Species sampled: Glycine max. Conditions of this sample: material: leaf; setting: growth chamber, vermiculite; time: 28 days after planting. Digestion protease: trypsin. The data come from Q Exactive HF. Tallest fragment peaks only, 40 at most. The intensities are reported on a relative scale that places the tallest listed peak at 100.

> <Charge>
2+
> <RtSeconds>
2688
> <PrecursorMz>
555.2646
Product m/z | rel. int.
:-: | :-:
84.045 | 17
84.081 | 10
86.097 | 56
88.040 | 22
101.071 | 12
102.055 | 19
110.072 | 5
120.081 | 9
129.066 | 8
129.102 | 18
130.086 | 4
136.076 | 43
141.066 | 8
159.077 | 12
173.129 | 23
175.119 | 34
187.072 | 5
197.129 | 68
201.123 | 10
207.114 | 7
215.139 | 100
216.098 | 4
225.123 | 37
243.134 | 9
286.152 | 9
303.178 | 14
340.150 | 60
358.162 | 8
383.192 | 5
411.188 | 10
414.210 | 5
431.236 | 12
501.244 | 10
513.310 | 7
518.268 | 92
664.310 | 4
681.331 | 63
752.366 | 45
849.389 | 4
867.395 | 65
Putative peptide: ELDAYSQQR (near certain)
PTMs: none; Theoretical neutral mass: 1108.5149 Da; Matched intensity: 81%; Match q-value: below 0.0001; Protein: Acidic endochitinase (LOC100810929, C6T8G2); Protein positions: 167-175; Protein's organism: Glycine max
Explained peaks:
84.045 → Imm-E-H2O
86.097 → Imm-L/I
88.040 → Imm-D
101.071 → Imm-Q
102.055 → a1
136.076 → Imm-Y
159.077 → int. DA-CO
175.119 → y1
187.072 → int. DA
215.139 → a2
216.098 → int. SQ
225.123 → b2-H2O
243.134 → b2
286.152 → y2-NH3
303.178 → y2
340.150 → b3-H2O
358.162 → b3
411.188 → b4-H2O
414.210 → y3-NH3
431.236 → y3
501.244 → y4-NH3
518.268 → y4
664.310 → y5-NH3
681.331 → y5
752.366 → y6
849.389 → y7-H2O
867.395 → y7